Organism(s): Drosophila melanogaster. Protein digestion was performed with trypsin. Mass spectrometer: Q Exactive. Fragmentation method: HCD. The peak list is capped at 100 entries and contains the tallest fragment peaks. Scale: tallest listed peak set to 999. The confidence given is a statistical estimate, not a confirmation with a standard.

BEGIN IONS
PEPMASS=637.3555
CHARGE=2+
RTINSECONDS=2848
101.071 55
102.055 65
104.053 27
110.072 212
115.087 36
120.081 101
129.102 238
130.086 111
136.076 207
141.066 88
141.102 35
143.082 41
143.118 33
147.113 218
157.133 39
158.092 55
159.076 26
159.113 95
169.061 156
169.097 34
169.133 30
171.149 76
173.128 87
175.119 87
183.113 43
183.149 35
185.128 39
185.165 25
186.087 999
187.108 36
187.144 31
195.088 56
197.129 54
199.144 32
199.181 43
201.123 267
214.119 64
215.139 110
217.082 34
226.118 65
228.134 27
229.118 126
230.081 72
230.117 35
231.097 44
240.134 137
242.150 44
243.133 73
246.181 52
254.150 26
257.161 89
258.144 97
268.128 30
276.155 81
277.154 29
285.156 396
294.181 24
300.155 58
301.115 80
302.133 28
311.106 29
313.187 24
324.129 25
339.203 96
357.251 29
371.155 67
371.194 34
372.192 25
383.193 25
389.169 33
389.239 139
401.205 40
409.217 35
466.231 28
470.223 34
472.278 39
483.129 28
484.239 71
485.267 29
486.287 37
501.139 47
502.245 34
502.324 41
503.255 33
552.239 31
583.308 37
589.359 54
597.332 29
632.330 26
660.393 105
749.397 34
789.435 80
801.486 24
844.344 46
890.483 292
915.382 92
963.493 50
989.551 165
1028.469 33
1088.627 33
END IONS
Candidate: ANVVTEASIIEK
Estimated probability: 0.99
Alternatives: none found
PTMs: none | Chemical formula: C55H96N14O20 | Monoisotopic mass: 1272.6925 Da | Precursor error: +3.1 ppm | Matched intensity: 58% | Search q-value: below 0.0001 | From protein: Serine/threonine-protein kinase CG17528 (CG17528, Q7PLI7) | Location: 37-48 | Organism: Drosophila melanogaster
Fragment annotation:
| m/z | ion |
|---|---|
| 102.06 | immonium E |
| 129.10 | y1-H2O |
| 130.09 | y1-NH3 |
| 141.07 | int AS-H2O |
| 147.11 | y1 |
| 158.09 | a2 |
| 159.08 | int AS |
| 169.06 | b2-NH3 |
| 171.15 | int VV-CO |
| 173.13 | int VT-CO |
| 183.11 | int VT-H2O |
| 186.09 | b2 |
| 199.14 | int VV |
| 201.12 | int VT |
| 214.12 | int NV |
| 215.14 | int IE-CO |
| 231.10 | int TE |
| 243.13 | int IE |
| 257.16 | a3 |
| 258.14 | y2-H2O |
| 268.13 | b3-NH3 |
| 276.16 | y2 |
| 285.16 | b3 |
| 302.13 | int TEA |
| 313.19 | int NVV |
| 389.17 | int TEAS |
| 389.24 | y3 |
| 401.21 | int VTEA |
| 485.27 | b5 |
| 502.32 | y4 |
| 589.36 | y5 |
| 660.39 | y6 |
| 789.44 | y7 |
| 890.48 | y8 |
| 989.55 | y9 |
| 1088.63 | y10 |